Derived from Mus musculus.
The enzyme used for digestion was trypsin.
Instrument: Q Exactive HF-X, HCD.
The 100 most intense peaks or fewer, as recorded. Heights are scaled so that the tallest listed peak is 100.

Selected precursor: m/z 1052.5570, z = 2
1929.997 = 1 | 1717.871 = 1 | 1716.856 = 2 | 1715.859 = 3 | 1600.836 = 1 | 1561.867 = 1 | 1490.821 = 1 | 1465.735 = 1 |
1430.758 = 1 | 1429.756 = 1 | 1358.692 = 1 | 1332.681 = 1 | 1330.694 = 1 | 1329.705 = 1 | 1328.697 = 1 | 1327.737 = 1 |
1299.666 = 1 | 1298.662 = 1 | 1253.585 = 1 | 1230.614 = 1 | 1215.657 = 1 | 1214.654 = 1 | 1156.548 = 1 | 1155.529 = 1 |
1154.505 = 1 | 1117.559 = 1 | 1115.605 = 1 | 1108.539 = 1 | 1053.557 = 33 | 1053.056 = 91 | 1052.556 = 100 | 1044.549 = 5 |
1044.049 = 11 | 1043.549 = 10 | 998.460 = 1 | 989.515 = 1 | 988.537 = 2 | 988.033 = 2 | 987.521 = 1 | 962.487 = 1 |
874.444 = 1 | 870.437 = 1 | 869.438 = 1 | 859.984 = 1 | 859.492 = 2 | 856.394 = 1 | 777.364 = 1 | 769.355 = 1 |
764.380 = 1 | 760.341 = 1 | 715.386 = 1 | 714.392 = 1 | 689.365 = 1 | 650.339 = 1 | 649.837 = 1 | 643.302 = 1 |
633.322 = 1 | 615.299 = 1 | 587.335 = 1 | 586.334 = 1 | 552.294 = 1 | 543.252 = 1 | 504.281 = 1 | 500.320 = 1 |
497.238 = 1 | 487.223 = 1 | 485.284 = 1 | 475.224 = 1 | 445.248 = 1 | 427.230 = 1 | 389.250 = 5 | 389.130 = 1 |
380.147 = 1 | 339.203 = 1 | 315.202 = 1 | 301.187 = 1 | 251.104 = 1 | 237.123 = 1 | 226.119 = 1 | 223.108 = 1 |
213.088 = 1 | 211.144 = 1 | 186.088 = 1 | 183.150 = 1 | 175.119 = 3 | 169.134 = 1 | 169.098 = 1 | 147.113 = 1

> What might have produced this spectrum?
EQERAYIVQLQIEDLTR (secure)

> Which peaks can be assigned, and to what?
175.119: y1; 389.250: y3; 504.281: y4; 633.322: y5; 1115.605: y9; 1214.654: y10; 1327.737: y11; 1490.821: y12; 1561.867: y13; 859.492: y14^2; 988.033: y16^2; 543.252: b4; 777.364: b6; 989.515: b8; 1117.559: b9; 1358.692: b11; 1600.836: b13; 1715.859: b14; 1929.997: b16; 615.299: y5-H2O; 1043.549: precursor-H2O^2; 1052.556: precursor^2; 988.537: y16^2+i; 1044.049: precursor-H2O^2+i; 1044.549: precursor-H2O^2+2i; 1053.056: precursor^2+i; 1053.557: precursor^2+2i; 1215.657: y10+i; 1716.856: b14+i; 1717.871: b14+2i

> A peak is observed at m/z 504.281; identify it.
The peak at m/z 504.281 is assigned to y4, which represents the last 4 residues (DLTR), charge 1+.